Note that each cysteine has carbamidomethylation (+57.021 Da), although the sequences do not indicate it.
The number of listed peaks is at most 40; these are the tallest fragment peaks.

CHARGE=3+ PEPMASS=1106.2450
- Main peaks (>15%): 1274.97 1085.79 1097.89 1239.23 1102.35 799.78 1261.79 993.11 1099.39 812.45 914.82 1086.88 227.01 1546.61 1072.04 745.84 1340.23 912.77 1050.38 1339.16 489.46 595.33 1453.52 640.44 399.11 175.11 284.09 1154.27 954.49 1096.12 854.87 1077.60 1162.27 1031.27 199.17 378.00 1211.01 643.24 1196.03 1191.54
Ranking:
* ILGENLEAGLLILEDLGAEPVTEN(deam)GTPRPER (75%)
Peak annotations: y24++ (1274.97), y20++ (1097.89), y23++ (1239.23), y7 (812.45), b2 (227.01), y25++ (1339.16), b6 (640.44), y1 (175.11), b3 (284.09), y21++ (1154.27), b20++ (1031.27), a2 (199.17), y6++ (378.00), y22++ (1211.01), b23++ (1196.03)

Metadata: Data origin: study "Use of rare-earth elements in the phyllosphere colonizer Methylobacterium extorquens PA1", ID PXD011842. Derived from Methylorubrum extorquens PA1. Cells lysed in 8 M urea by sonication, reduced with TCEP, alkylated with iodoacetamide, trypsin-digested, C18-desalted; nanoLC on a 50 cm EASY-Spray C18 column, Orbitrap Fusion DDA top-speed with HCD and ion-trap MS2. The sample: strain: PA1; material: bacterial cells. Proteins were cut into peptides with trypsin. Fragment spectra were generated by HCD and measured on Orbitrap Fusion. Fragment masses are of low resolution, good to about 0.5 m/z.